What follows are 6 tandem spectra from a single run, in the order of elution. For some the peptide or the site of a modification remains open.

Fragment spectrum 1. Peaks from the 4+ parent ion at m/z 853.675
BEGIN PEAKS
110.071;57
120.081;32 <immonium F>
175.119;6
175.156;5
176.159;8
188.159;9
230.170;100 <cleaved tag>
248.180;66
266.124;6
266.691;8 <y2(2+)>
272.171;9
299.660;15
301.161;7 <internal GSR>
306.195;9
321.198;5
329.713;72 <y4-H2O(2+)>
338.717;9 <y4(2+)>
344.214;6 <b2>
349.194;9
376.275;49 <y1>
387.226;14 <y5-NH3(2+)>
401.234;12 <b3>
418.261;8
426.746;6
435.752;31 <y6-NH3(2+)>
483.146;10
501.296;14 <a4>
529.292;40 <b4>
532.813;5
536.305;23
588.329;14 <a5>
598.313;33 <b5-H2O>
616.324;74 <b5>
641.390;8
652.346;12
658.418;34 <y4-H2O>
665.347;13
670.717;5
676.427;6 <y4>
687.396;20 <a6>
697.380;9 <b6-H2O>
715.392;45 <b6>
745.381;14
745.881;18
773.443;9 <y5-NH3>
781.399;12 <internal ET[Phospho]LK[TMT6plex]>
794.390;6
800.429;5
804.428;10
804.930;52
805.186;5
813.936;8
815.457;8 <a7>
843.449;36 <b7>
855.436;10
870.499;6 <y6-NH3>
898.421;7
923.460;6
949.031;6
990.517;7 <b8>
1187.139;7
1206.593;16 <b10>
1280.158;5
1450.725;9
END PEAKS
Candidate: [TMT6plex]-GGGQSVQFTDIET[Phospho]LK[TMT6plex]QES[Phospho]PNGSRK[TMT6plex] picked at isotope +1 - 40% / [TMT6plex]-GGGQSVQFTDIET[Phospho]LK[TMT6plex]QES[Phospho]PN[Deamidated]GSRK[TMT6plex] - 40% / [TMT6plex]-GGGQSVQFTDIET[Phospho]LK[TMT6plex]Q[Deamidated]ES[Phospho]PNGSRK[TMT6plex] - 5% / something else - 15%
Protein's organism: Homo sapiens

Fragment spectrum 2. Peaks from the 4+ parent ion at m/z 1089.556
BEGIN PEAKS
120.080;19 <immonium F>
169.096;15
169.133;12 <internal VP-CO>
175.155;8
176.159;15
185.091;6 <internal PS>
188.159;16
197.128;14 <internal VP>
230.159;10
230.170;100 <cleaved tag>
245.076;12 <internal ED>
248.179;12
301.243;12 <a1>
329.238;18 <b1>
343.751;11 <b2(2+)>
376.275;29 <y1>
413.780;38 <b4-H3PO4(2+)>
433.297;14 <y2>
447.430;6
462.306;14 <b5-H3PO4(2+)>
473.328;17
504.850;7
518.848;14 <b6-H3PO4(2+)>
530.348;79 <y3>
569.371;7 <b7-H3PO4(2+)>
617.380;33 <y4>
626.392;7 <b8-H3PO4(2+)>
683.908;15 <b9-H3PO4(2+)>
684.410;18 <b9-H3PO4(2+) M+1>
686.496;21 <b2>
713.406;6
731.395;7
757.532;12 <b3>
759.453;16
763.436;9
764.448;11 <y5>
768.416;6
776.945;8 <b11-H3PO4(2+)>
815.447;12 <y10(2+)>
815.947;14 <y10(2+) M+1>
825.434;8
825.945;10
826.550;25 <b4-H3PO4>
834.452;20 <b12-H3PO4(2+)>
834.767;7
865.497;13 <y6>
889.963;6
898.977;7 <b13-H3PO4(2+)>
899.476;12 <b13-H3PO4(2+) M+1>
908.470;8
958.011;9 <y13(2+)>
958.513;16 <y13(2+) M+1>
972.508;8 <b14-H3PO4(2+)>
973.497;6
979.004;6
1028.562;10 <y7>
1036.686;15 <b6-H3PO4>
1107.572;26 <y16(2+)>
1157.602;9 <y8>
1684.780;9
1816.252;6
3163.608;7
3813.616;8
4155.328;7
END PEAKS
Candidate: [TMT6plex]-VK[TMT6plex]AS[Phospho]PITNDGEDEFVPSDGLDK[TMT6plex]DEYTFSPGK[TMT6plex] picked at isotope +1 - 99%
Chemical formula: C179[13C]16H302N39[15N]4O66P; Monoisotopic mass: 4353.1753 Da; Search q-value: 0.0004; Protein's organism: Homo sapiens

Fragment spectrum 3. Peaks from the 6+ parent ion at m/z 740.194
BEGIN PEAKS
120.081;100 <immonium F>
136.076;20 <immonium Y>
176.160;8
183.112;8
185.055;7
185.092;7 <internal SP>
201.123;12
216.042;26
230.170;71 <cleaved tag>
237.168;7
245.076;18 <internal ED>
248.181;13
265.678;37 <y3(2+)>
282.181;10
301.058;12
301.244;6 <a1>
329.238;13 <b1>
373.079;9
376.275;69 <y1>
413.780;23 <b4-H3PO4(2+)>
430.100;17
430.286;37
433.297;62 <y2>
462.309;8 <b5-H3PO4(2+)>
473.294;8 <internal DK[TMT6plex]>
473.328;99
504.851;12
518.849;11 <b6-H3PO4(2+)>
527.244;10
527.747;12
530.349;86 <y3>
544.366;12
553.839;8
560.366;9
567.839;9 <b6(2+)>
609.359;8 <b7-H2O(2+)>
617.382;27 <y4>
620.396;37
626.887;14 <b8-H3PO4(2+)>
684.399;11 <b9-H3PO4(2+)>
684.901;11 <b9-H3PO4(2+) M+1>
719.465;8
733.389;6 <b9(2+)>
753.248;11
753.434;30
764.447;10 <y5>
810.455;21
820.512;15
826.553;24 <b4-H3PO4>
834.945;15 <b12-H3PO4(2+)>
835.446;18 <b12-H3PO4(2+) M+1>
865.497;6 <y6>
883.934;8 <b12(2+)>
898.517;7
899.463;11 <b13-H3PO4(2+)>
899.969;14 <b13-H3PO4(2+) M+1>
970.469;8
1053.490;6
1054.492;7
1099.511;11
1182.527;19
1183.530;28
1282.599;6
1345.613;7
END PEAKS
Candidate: [TMT6plex]-VK[TMT6plex]AS[Phospho]PITN[Deamidated]DGEDEFVPS[Phospho]DGLDK[TMT6plex]DEYTFSPGK[TMT6plex] picked at isotope +1 - 90%
Chemical formula: C179[13C]16H302N38[15N]4O70P2; Monoisotopic mass: 4434.1256 Da; Protein's organism: Homo sapiens

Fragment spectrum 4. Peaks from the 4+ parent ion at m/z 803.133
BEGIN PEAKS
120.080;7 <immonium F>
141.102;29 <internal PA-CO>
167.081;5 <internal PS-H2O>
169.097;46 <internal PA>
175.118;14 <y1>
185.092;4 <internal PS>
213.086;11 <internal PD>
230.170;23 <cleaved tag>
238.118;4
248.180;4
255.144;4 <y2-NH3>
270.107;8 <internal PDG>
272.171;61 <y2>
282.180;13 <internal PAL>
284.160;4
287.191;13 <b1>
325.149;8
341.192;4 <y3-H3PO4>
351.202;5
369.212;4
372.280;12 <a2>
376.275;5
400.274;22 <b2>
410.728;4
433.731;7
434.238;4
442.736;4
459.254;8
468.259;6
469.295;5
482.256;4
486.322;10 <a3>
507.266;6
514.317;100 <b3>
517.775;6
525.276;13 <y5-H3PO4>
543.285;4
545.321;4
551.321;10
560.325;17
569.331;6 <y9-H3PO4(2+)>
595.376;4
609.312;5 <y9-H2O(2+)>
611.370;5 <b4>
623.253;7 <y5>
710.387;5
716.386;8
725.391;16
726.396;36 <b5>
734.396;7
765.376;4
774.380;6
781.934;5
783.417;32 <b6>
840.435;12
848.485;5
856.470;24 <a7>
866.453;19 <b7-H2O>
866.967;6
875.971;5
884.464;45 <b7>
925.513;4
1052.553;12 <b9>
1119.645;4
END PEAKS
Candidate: [TMT6plex]-GLNPDGTPALS[Phospho]TLGGFS[Phospho]PASK[TMT6plex]PSS[Phospho]PR - 35% / [TMT6plex]-GLNPDGTPALST[Phospho]LGGFS[Phospho]PASK[TMT6plex]PSS[Phospho]PR - 30% / [TMT6plex]-GLNPDGTPALSTLGGFS[Phospho]PAS[Phospho]K[TMT6plex]PSS[Phospho]PR - 15% / something else - 20%
Protein's organism: Homo sapiens

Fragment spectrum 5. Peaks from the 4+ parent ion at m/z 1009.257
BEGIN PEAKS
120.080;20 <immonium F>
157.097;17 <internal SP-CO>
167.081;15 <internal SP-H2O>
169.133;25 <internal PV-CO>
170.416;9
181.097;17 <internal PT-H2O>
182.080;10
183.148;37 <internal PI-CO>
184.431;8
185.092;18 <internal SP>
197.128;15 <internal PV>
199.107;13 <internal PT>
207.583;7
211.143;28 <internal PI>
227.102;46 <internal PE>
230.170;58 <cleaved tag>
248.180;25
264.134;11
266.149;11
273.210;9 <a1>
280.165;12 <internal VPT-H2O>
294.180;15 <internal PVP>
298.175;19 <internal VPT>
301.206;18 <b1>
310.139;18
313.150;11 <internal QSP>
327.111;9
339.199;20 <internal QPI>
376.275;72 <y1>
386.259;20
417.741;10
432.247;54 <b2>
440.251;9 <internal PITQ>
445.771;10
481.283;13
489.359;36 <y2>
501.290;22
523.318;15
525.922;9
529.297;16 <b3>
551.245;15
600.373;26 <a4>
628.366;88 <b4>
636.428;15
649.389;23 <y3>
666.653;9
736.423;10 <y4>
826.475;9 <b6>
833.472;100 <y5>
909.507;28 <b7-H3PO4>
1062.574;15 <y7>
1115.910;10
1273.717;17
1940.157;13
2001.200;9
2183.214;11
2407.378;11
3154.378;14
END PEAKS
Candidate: [TMT6plex]-AMPVPTT[Phospho]PEFQSPVTTDQPISPEPITQPSC[Carbamidomethyl]IK[TMT6plex] picked at isotope +2 - 60% / [TMT6plex]-AMPVPTTPEFQS[Phospho]PVTTDQPISPEPITQPSC[Carbamidomethyl]IK[TMT6plex] picked at isotope +2 - 5% / [TMT6plex]-AMPVPTT[Phospho]PEFQ[Deamidated]SPVTTDQPISPEPITQPSC[Carbamidomethyl]IK[TMT6plex] picked at isotope +1 - 5% / [TMT6plex]-AMPVPTT[Phospho]PEFQSPVTTDQ[Deamidated]PISPEPITQPSC[Carbamidomethyl]IK[TMT6plex] picked at isotope +1 - 5% / something else - 25%

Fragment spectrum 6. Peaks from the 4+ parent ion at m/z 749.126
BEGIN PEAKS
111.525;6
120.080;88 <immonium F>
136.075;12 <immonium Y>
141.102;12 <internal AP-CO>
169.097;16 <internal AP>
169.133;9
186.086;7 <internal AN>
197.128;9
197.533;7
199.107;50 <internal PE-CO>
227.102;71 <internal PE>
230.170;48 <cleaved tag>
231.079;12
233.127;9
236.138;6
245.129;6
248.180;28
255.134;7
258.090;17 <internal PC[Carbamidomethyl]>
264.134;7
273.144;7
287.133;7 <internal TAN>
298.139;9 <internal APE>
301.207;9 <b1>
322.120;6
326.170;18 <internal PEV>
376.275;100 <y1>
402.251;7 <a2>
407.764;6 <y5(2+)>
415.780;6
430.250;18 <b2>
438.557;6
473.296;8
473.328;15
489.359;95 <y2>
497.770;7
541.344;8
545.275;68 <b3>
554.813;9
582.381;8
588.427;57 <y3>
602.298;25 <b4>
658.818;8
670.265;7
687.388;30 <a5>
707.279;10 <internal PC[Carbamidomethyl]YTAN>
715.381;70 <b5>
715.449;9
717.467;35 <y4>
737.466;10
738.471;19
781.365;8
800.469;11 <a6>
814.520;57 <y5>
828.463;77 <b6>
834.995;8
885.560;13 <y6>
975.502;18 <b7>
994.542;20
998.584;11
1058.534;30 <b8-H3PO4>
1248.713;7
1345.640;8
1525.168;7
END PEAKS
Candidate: [TMT6plex]-AEN[Deamidated]GLLM[Oxidation]T[Phospho]PC[Carbamidomethyl]YTANFVAPEVLK[TMT6plex] - 90%
Chemical formula: C125[13C]8H212N27[15N]2O42PS2; Monoisotopic mass: 2992.4733 Da

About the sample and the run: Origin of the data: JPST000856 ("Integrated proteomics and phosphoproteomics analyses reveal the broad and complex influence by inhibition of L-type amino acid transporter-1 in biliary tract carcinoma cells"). The sample originates from Homo sapiens. Conditions of this sample: strain: KKU-213; material: biliary tract cancer cells; extract: IMAC phosphopeptide enrichment. Digestion: trypsin. The data come from Q Exactive.